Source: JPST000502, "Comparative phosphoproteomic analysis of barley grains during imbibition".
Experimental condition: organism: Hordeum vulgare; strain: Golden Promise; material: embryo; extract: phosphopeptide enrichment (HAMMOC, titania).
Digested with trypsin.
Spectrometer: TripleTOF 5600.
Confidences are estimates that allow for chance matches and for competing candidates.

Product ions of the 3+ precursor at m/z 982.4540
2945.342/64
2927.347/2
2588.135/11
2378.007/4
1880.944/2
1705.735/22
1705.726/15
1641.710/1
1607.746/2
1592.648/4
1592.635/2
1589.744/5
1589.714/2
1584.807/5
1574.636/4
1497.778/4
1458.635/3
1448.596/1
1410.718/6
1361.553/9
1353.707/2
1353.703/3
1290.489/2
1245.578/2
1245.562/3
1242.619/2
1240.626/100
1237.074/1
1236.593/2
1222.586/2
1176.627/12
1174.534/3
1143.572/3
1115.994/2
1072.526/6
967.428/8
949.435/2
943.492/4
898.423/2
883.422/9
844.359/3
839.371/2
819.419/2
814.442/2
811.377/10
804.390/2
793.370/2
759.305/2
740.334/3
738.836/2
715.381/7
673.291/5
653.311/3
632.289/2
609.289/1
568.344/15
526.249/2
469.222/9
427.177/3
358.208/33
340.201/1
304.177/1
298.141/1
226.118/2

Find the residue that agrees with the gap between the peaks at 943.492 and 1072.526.
A difference of 129.034 is observed; it matches glutamate (E), residue mass 129.043.

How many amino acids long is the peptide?
It has 28 residues.

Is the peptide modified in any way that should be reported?
Yes, record oxidation on M4, phosphorylation on S10 and oxidation on M23.

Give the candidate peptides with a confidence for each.
HALM(ox)PSSASS(ph)PQASSGLPAEEVM(ox)PIPNK 95%

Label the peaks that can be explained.
internal PQ at 226.118, internal PAE at 298.141, b3-H2O at 304.177, y3 at 358.208, b4 at 469.222, internal PAEEV at 526.249, y5 at 568.344, b13-H3PO4++ at 632.289, b6 at 653.311, internal PAEEVM(ox) at 673.291, y6 at 715.381, b7 at 740.334, b15-H2O++ at 759.305, b8-H2O at 793.370, b17-H3PO4++ at 804.390, b8 at 811.377, y7 at 814.442, y16-H2O++ at 819.419, b17-H2O++ at 844.359, b9 at 898.423, y8 at 943.492, b10-H3PO4 at 967.428, y9 at 1072.526, b22++ at 1115.994, y10 at 1143.572, y11-CH4SO at 1176.627, y11 at 1240.626, b25-H3PO4++ at 1245.578, y12 at 1353.707, b13 at 1361.553, y13 at 1410.718, b14 at 1448.596, y14 at 1497.778, b16-H2O at 1574.636, y15 at 1584.807, b16 at 1592.635, b17-H3PO4 at 1607.746, b17 at 1705.726, y18 at 1880.944, b23 at 2378.007, b25 at 2588.135, precursor at 2945.342

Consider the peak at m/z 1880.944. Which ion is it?
The identity of the m/z 1880.944 peak is y18: the last 18 residues (PQASSGLPAEEVMPIPNK), charge 1+.

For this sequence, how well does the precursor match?
Calc. m/z 982.4522, error +1.8 ppm.

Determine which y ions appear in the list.
y3, y5, y6, y7, y8, y9, y10, y11, y12, y13, y14, y15 and y18.